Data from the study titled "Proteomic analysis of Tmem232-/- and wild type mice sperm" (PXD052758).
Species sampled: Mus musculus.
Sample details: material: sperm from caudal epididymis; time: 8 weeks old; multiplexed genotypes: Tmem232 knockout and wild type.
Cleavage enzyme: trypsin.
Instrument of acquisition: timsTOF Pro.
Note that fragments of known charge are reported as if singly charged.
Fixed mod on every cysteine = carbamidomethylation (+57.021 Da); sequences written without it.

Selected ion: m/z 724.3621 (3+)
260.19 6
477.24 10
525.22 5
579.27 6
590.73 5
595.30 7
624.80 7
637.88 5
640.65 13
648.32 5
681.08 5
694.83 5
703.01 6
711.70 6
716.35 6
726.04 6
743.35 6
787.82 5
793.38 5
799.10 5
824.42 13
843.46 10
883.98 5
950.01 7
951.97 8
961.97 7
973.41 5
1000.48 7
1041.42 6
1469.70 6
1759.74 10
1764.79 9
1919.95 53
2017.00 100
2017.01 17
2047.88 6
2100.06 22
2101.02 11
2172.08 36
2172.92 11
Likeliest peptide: unknown